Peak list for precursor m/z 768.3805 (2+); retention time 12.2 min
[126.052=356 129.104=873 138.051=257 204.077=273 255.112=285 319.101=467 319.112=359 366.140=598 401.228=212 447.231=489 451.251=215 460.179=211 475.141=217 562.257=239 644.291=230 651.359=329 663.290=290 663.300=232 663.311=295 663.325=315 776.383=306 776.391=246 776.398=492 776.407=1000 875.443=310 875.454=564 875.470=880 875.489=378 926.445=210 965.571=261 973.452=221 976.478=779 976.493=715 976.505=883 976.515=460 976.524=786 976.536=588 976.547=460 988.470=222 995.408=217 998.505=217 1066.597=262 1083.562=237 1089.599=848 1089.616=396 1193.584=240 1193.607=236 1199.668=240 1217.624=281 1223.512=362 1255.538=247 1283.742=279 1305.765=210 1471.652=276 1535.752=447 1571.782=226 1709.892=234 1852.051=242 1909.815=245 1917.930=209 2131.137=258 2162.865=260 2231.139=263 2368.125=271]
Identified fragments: b3-CH4SO = 255.112, b3 = 319.112, y4 = 447.231, y5 = 562.257, y6 = 663.311, y7 = 776.391, y8 = 875.454, y9 = 976.505, y10 = 1089.599, y11-H2O = 1199.668, y11 = 1217.624, precursor = 1535.752
Top candidate: GNM[Oxidation]QLTVLTDRSQG
Match probability: 99%
PTMs: oxidation on M3
Monoisotopic mass: 1534.7410 Da
Bonds covered: 8 of 13
Species: Homo sapiens
Neutral mass: 1534.746 Da
Order not fixed by the main ion series: G1-M3, R11-G14

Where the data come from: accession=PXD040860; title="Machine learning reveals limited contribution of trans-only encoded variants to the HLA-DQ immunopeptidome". Biological source: Homo sapiens. Sample conditions: run type: fraction series; strain: IHW09060; material: HLA-homozygous B lymphoblastoid cells; medium: RPMI with 15% fetal bovine serum and sodium pyruvate; extract: HLA-DQ-bound peptides (SPVL3 antibody affinity eluate); fraction: RP-HPLC fraction 20. Peptides analyzed as is, no protease digest. The mass spectrometer used for acquisition was TripleTOF 5600.